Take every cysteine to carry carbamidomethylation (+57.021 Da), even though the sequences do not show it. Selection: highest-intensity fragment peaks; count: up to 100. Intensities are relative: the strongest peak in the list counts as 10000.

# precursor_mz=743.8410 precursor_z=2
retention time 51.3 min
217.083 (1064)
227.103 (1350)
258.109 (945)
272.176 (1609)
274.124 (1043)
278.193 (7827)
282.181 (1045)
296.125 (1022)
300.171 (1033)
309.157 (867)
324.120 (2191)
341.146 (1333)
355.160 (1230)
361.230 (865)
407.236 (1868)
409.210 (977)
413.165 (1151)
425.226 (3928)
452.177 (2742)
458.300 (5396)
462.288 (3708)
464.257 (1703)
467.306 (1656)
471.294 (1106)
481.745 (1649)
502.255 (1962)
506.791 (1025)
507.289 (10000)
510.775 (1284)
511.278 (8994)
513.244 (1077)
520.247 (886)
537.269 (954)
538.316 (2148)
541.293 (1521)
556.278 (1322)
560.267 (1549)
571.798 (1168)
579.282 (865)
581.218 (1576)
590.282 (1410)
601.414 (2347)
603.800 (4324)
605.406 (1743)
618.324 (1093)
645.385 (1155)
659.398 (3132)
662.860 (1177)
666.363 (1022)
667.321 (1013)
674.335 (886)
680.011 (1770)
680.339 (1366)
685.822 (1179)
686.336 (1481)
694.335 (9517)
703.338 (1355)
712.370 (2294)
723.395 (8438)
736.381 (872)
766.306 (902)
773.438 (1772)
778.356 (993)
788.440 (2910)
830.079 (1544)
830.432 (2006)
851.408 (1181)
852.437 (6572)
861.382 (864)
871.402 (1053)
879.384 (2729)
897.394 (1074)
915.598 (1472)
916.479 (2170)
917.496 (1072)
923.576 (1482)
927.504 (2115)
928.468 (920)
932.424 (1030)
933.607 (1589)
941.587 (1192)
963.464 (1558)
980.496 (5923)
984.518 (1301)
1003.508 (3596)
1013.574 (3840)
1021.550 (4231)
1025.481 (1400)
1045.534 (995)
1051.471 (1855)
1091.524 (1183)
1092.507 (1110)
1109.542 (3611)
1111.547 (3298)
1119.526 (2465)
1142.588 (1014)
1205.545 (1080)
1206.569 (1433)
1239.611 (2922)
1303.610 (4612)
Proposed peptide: LS[Phospho]PEQEGQLM[Oxidation]PR[Label:13C(6)] (almost certain, 99%)
Modified residues: phosphorylation on S2, oxidation on M10 and a heavy SILAC label on R12
Chemical formula: C52[13C]6H98N17O24PS
Precursor error: +3.0 ppm
Intensity explained: 28%
Bonds covered: 8 of 11
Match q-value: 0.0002
Stretches of unproven order: L1-S2, G7-Q8, P11-R12
Annotation: y2 at 278.193; y3 at 425.226; y4 at 538.316; y6 at 723.395; y7 at 852.437; y8 at 980.496; y9 at 1109.542; y10++ at 603.800; y3-CH4SO at 361.230; y6-CH4SO at 659.398; y7-CH4SO at 788.440; y8-NH3 at 963.464; y8-H2O++ at 481.745; y9-CH4SO at 1045.534; y9-H2O at 1091.524; y9-NH3 at 1092.507; y10-CH4SO at 1142.588; y10-CH4SO++ at 571.798; b4-H3PO4 at 409.210; b5-H3PO4 at 537.269; PEQ internal at 355.160

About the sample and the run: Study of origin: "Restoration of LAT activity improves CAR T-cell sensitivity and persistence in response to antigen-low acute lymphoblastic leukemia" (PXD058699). Sampled organism(s): Homo sapiens. Recorded for this sample: strain: Jurkat (CD22BBz CAR clone) co-incubated with NALM6; material: cells; time: 15 min co-incubation; extract: phosphopeptides (TiO2 and Fe-NTA enrichment); fraction: high pH fraction 11. Digestion: trypsin. The instrument in this experiment was Q Exactive HF-X; ions were fragmented by HCD.